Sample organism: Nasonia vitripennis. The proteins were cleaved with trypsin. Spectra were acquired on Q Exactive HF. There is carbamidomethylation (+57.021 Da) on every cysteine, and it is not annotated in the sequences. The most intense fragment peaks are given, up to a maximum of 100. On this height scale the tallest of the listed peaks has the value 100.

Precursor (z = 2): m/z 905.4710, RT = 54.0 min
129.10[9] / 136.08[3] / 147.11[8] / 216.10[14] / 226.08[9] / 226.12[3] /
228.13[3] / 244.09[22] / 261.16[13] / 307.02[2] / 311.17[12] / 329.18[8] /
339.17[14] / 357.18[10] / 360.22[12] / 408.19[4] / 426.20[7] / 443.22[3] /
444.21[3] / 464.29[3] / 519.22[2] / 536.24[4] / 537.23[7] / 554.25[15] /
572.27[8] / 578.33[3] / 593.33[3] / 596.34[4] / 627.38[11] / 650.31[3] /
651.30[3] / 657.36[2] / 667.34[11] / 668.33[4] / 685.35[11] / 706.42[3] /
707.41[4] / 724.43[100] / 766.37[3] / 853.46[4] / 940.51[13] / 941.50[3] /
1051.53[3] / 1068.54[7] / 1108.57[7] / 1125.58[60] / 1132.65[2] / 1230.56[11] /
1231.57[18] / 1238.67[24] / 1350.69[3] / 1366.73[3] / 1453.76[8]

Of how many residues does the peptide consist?
A total of 17 residues.

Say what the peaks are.
129.10 y(1)-H2O | 147.11 y(1) | 216.10 a(2) | 226.08 b(2)-H2O | 228.13 internal-NL | 244.09 b(2) | 261.16 y(2) | 329.18 a(3) | 339.17 b(3)-H2O | 357.18 b(3) | 360.22 y(3) | 426.20 b(4)-H2O | 443.22 internal-NLSQ | 444.21 b(4) | 464.29 internal-PPGLV | 554.25 b(5)-H2O | 572.27 b(5) | 578.33 internal-PPGLVN | 627.38 y(6) | 657.36 a(6) | 667.34 b(6)-H2O | 668.33 b(6)-NH3 | 685.35 b(6) | 707.41 y(7)-NH3 | 724.43 y(7) | 940.51 y(9) | 1051.53 y(10)-NH3 | 1108.57 y(11)-NH3 | 1125.58 y(11) | 1238.67 y(12) | 1366.73 y(13) | 1453.76 y(14)

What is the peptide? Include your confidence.
ENLSQIGQSEPPGLVNK - 0.99

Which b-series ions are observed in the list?
b2, b3, b4, b5 and b6.

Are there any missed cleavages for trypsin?
No site was missed.

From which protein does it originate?
Kinectin (A0A7M7LV56), residues 165 to 181; number of other genes with the same peptide: 12.

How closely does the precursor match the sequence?
Calc. m/z 905.4707, error +0.3 ppm.